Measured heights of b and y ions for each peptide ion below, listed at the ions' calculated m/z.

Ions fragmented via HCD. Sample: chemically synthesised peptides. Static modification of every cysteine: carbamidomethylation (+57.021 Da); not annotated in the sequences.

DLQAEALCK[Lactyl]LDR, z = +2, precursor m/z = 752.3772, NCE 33
<pre>
	175.119:100 (y1)
	229.118:64 (b2)
	290.146:38 (y2)
	357.177:70 (b3)
	403.230:24 (y3)
	428.214:31 (b4)
	557.257:11 (b5)
	603.346:31 (y4)
	628.294:11 (b6)
	694.864:4 (y11++)
</pre>

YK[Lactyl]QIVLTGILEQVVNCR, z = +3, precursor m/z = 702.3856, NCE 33
<pre>
	175.119:100 (y1)
	364.187:22 (b2)
	492.245:35 (b3)
	544.821:9 (b9++)
	605.329:26 (b4)
	704.398:51 (b5)
	817.482:15 (b6)
	975.551:42 (b8)
	1088.635:12 (b9)
</pre>

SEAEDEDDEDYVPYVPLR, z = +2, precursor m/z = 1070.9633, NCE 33
<pre>
	175.119:13 (y1)
	217.082:14 (b2)
	288.119:8 (b3)
	385.256:40 (y3)
	417.162:3 (b4)
	484.324:5 (y4)
	532.189:4 (b5)
	647.388:4 (y5)
	744.440:100 (y6)
	843.509:13 (y7)
	1006.572:10 (y8)
	1027.447:3 (y17++)
	1121.599:10 (y9)
	1135.355:3 (b10)
	1250.642:7 (y10)
	1365.668:6 (y11)
	1480.695:8 (y12)
	1609.738:3 (y13)
	1724.765:6 (y14)
</pre>

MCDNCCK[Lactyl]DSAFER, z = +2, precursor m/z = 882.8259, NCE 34
<pre>
	175.119:60 (y1)
	304.162:29 (y2)
	451.230:39 (y3)
	522.267:32 (y4)
	578.680:2 (b8++)
	609.299:100 (y5)
	679.777:2 (y10++)
	724.326:77 (y6)
	924.442:58 (y7)
	1358.546:49 (y10)
	1473.573:28 (y11)
</pre>